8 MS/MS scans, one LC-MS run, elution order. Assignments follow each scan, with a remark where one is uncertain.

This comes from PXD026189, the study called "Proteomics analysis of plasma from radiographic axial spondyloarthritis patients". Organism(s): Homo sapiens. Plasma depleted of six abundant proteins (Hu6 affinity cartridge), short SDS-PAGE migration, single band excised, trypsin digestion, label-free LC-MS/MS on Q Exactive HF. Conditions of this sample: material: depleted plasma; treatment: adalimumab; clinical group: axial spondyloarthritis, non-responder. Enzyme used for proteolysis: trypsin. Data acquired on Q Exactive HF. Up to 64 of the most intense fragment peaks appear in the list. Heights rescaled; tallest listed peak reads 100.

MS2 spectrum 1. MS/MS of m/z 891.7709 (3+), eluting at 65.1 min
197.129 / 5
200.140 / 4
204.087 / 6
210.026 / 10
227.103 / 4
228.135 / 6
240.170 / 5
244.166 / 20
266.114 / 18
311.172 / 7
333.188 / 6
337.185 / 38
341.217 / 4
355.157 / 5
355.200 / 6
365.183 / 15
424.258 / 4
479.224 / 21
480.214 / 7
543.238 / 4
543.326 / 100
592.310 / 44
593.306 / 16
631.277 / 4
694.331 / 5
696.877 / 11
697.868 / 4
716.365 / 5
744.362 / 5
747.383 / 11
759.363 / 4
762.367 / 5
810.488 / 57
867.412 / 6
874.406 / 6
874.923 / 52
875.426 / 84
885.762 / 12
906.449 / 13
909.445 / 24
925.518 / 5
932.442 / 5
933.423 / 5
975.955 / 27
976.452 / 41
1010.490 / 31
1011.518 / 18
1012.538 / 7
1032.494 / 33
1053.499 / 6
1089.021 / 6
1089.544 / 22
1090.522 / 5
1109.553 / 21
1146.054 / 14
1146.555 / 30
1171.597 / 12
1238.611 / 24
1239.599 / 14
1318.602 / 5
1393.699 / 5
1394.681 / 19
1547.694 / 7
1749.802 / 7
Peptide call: Q(+0.98)GPVNLLSDPEQGVEVTGQYEREK, probability 60%; else QGPVN(+0.98)LLSDPEQGVEVTGQYEREK, probability 30%; else another sequence or form, probability 10%
The site of the modification is ambiguous.
Matched peaks, assuming the first: 266.11 [b3-H2O+], 311.17 [int. PVN], 341.22 [int. NLL], 355.16 [int. PEQ], 365.18 [b4-H2O+], 479.22 [b5-H2O+], 480.21 [b5-NH3+], 592.31 [b6-H2O+], 874.92 [y15++], 875.43 [y15++ isotope], 885.76 [prec-H2O+++], 909.45 [y7+], 932.44 [y16++], 975.96 [y17++], 976.45 [y17++ isotope], 1010.49 [y8+], 1032.49 [y18++], 1089.02 [y19++], 1109.55 [y9+], 1146.05 [y20++], 1146.56 [y20++ isotope], 1238.61 [y10+], 1318.60 [b13-H2O+], 1394.68 [y12+], 1547.69 [b15-NH3+]

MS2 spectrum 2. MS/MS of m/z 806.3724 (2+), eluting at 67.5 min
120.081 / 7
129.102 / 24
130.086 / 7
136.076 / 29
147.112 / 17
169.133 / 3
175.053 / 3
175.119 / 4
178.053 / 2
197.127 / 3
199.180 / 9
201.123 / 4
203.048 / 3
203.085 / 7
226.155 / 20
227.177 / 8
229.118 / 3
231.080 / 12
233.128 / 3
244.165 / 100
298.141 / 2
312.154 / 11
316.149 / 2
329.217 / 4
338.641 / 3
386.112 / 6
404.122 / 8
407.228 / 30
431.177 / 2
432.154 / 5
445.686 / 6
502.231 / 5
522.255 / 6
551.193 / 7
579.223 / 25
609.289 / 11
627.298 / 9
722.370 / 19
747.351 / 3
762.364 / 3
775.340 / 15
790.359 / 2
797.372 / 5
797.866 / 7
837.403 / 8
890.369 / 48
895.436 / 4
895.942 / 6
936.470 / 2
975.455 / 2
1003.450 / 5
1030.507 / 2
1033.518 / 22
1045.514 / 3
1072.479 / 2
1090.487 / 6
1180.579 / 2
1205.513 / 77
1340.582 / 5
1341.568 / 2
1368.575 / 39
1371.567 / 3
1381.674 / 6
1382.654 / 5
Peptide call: M(+15.99)T(-18.01)SNFPVDLSDYPK, probability 90%
Elemental formula: C72H106N16O24S
Residues the ladder does not order: M1-T2, S3-N4
Matched peaks: 120.08 [immonium F], 129.10 [y1-H2O+], 130.09 [y1-NH3+], 136.08 [immonium Y], 147.11 [y1+], 169.13 [int. PV-CO], 197.13 [int. PV], 201.12 [int. LS], 203.09 [a2+], 226.16 [y2-H2O+], 229.12 [int. DL], 231.08 [b2+], 244.17 [y2+], 298.14 [int. DLS-H2O], 312.15 [int. PVD], 316.15 [int. DLS], 407.23 [y3+], 431.18 [int. DLSD], 432.15 [b4+], 522.26 [y4+], 579.22 [b5+], 609.29 [y5+], 627.30 [int. PVDLSD], 722.37 [y6+], 747.35 [a7+], 775.34 [b7+], 797.37 [prec-H2O++], 837.40 [y7+], 890.37 [b8+], 936.47 [y8+], 975.46 [a9+], 1003.45 [b9+], 1033.52 [y9+], 1072.48 [b10-H2O+], 1090.49 [b10+], 1180.58 [y10+], 1205.51 [b11+], 1340.58 [a12+], 1368.58 [b12+]

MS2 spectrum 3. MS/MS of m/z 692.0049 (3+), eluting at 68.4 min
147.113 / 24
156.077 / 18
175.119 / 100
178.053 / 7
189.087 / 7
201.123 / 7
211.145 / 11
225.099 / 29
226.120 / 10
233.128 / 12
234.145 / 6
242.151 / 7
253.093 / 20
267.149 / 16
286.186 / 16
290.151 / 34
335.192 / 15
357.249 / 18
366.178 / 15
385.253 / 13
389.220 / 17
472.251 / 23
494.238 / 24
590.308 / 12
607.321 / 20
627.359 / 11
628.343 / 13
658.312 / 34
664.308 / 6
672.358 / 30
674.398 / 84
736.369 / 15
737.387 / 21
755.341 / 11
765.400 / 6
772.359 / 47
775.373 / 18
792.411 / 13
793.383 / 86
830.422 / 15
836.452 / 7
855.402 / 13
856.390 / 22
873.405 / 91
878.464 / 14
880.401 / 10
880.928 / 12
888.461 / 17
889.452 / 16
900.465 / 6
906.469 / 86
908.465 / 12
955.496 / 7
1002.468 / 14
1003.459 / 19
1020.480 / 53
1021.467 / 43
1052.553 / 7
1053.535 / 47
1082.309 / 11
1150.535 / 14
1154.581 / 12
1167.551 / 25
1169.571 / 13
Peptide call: N(+0.98)HLQLEGLFFTNGEHTSK with an M+1 precursor, probability 90%
Elemental formula: C92H137N25O30
Residues the ladder does not order: N1-H2, G13-E14
Matched peaks: 147.11 [y1+], 189.09 [int. TS], 225.10 [a2+], 234.15 [y2+], 242.15 [int. LQ], 253.09 [b2+], 335.19 [y3+], 366.18 [b3+], 472.25 [y4+], 494.24 [b4+], 607.32 [b5+], 658.31 [y6+], 736.37 [b6+], 755.34 [y7-NH3+], 772.36 [y7+], 775.37 [b7-H2O+], 793.38 [b7+], 855.40 [y8-H2O+], 856.39 [y8-NH3+], 873.41 [y8+], 888.46 [b8-H2O+], 889.45 [b8-NH3+], 906.47 [b8+], 1002.47 [y9-H2O+], 1003.46 [y9-NH3+], 1020.48 [y9+], 1053.54 [b9+], 1150.54 [y10-NH3+], 1167.55 [y10+]

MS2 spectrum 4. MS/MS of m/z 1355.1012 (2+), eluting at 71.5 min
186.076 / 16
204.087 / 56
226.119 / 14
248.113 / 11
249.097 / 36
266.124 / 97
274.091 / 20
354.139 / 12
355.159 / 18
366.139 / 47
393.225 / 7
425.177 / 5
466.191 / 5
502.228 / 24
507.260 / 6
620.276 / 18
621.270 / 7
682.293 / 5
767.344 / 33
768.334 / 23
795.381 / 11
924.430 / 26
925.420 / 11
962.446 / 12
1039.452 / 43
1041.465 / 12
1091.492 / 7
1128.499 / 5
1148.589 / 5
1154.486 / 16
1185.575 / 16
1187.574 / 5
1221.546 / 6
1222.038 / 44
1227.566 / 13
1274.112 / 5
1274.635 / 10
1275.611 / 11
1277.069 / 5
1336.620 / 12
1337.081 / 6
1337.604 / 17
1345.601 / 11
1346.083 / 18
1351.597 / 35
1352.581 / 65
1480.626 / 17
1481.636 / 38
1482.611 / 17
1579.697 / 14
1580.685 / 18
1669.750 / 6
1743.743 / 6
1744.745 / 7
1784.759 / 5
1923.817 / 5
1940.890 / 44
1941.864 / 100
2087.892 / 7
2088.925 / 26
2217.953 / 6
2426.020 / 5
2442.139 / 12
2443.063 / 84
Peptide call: HQPQEFPTYVEPTN(+0.98)DEIC(+57.02)EAFR with an M+1 precursor, probability 90%
Elemental formula: C119H170N30O41S
Residues the ladder does not order: H1-Q2, P3-Q4, P7-T8, P12-T13, C18-E19, A20-R22
Matched peaks: 226.12 [int. QP], 248.11 [b2-H2O+], 249.10 [b2-NH3+], 266.12 [b2+], 355.16 [int. PQE], 393.23 [y3+], 502.23 [int. PQEF], 620.28 [b5+], 682.29 [y5+], 767.34 [b6+], 795.38 [y6+], 924.43 [y7+], 1039.45 [y8+], 1128.50 [b9+], 1154.49 [y9+], 1222.04 [y20++], 1227.57 [b10+], 1277.07 [y21-H2O++], 1345.60 [prec-H2O++], 1346.08 [prec-NH3++], 1352.58 [y11+], 1481.64 [y12+], 1580.69 [y13+], 1669.75 [b14+], 1743.74 [y14+], 1744.75 [y14+ isotope], 1784.76 [b15+], 1923.82 [y16-H2O+], 1941.86 [y16+], 2088.93 [y17+], 2217.95 [y18+], 2426.02 [y20-NH3+], 2443.06 [y20+]

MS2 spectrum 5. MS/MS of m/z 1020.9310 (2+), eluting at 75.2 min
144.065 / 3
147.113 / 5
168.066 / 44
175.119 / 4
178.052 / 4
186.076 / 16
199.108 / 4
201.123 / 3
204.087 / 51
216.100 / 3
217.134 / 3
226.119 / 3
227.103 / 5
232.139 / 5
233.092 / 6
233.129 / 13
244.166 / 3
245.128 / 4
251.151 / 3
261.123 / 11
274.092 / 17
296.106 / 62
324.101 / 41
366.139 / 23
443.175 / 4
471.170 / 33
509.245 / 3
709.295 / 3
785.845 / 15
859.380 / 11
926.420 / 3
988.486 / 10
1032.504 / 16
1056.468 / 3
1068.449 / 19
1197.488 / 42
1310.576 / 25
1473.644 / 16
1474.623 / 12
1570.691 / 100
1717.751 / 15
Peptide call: C(+57.02)YFPYLEN(-17.03)GYNQNYGR, probability 25%; else C(+57.02)YFPYLENGYN(-17.03)QNYGR, probability 25%; else C(+57.02)YFPYLENGYNQ(-17.03)NYGR, probability 20%; else another sequence or form, probability 30%
The site of the modification is ambiguous.
Matched peaks, assuming the first: 175.12 [y1+], 217.13 [int. FP-CO], 232.14 [y2+], 233.13 [int. PY-CO], 245.13 [int. FP], 261.12 [int. PY], 296.11 [a2+], 324.10 [b2+], 443.18 [a3+], 471.17 [b3+], 509.25 [y4+], 785.85 [y13++], 859.38 [y14++], 1068.45 [y9+], 1197.49 [y10+], 1310.58 [y11+], 1473.64 [y12+], 1570.69 [y13+], 1717.75 [y14+]

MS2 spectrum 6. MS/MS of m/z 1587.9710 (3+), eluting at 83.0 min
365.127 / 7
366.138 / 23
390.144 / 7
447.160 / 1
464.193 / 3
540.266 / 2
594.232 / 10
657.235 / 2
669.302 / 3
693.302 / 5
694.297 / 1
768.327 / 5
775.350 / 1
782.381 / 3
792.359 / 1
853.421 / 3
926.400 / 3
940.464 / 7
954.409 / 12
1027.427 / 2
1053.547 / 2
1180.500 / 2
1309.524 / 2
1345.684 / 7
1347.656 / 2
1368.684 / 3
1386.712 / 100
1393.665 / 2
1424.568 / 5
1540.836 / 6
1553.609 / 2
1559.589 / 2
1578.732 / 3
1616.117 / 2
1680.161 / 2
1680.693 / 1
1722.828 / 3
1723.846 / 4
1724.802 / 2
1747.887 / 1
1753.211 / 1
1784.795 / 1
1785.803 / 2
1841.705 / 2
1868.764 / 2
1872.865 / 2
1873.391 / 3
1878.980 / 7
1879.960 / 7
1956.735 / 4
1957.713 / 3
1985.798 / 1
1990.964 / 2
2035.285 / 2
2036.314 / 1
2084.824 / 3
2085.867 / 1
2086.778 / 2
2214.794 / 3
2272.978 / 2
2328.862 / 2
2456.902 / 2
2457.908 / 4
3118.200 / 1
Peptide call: DTWVEHWPEEDEC(+57.02)QDEENQ(+0.98)KQC(+57.02)Q(+0.98)DLGAFTESM(+15.99)VVFGC(+57.02)PN, probability 30%; else DTWVEHWPEEDEC(+57.02)QDEENQ(+0.98)KQ(+0.98)C(+57.02)QDLGAFTESM(+15.99)VVFGC(+57.02)PN, probability 25%; else DTWVEHWPEEDEC(+57.02)QDEENQKQ(+0.98)C(+57.02)Q(+0.98)DLGAFTESM(+15.99)VVFGC(+57.02)PN, probability 25%; else DTWVEHWPEEDEC(+57.02)QDEEN(+0.98)QKQC(+57.02)Q(+0.98)DLGAFTESM(+15.99)VVFGC(+57.02)PN, probability 5%; else another sequence or form, probability 15%
The site of the modification is ambiguous.
Matched peaks, assuming the first: 365.13 [int. FGC(+57.02)], 390.14 [y3+], 447.16 [y4+], 464.19 [int. VFGC(+57.02)], 594.23 [y5+], 693.30 [y6+], 768.33 [b6+], 775.35 [y7-NH3+], 792.36 [y7+], 954.41 [b7+], 1180.50 [b9+], 1309.52 [b10+], 1424.57 [b11+], 1553.61 [b12+], 1559.59 [b24++], 1616.12 [b25++], 1680.16 [b27++], 1841.71 [b14+], 1868.76 [b30++], 1956.74 [b15+], 1985.80 [b32++], 2035.29 [b33++], 2084.82 [b34++], 2214.79 [b17+], 2328.86 [b18+], 2457.91 [b19+], 3118.20 [b24+]

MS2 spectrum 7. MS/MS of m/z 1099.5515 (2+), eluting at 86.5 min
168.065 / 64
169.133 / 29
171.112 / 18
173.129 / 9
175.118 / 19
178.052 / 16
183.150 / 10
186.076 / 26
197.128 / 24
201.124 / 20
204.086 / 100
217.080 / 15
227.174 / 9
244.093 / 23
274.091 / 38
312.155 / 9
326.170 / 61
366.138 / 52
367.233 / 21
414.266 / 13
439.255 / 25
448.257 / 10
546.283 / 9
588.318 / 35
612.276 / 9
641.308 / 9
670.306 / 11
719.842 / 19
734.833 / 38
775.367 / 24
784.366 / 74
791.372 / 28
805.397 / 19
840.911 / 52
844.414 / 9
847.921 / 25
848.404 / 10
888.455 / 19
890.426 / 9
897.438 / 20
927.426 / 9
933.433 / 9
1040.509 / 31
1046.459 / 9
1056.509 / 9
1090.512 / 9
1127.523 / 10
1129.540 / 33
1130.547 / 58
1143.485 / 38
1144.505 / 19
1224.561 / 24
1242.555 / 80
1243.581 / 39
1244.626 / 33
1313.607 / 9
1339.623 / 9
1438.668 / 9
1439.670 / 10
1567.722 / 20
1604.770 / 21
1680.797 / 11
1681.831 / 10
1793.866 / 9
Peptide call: VPHTFESELSDPVELLVAES, probability 99%
Elemental formula: C98H152N22O35
Residues the ladder does not order: V1-P2, H3-E8, V17-S20
Matched peaks: 169.13 [a2+], 197.13 [b2+], 217.08 [y2-H2O+], 312.16 [int. DPV], 326.17 [int. PVE], 439.26 [int. PVEL], 612.28 [int. PHTFE], 670.31 [b12++], 719.84 [b13++], 775.37 [b14-H2O++], 784.37 [b14++], 840.91 [b15++], 888.46 [b16-H2O++], 897.44 [b16++], 927.43 [b8+], 1040.51 [b9+], 1127.52 [b10+], 1224.56 [b11-H2O+], 1242.56 [b11+], 1339.62 [b12+], 1438.67 [b13+], 1439.67 [b13+ isotope], 1567.72 [b14+], 1680.80 [b15+], 1793.87 [b16+]

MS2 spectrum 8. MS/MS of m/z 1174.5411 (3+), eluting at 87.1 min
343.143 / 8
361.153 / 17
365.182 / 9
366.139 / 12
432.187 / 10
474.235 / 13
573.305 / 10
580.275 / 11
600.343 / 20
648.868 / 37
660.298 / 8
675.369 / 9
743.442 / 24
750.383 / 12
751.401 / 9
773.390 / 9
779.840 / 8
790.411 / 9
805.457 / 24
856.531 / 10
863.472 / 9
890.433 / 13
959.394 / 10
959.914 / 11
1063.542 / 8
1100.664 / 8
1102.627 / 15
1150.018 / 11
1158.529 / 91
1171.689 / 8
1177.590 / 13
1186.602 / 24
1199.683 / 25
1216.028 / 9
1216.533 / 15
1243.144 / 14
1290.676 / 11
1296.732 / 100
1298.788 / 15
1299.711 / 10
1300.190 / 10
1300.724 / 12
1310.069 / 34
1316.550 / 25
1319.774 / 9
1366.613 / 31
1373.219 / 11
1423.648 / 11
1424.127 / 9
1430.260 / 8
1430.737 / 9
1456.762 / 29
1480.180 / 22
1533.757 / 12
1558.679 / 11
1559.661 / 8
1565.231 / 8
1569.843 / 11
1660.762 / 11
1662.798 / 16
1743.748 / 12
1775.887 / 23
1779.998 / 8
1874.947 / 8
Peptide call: TAGYGINILGMDPLSTPFDNEFYN(+0.98)GLC(+57.02)NRDR, probability 80%; else TAGYGINILGMDPLSTPFDN(+0.98)EFYNGLC(+57.02)NRDR, probability 5%; else another sequence or form, probability 15%
The site of the modification is ambiguous.
Matched peaks, assuming the first: 432.19 [b5-H2O+], 660.30 [b7-NH3+], 773.39 [b8-NH3+], 779.84 [y12++], 790.41 [b8+], 890.43 [y7+], 1150.02 [y19-NH3++], 1158.53 [y19++], 1216.03 [y20++], 1216.53 [y20++ isotope], 1310.07 [y22++], 1366.61 [y23++], 1480.18 [y25++], 1558.68 [y12+], 1565.23 [y27++]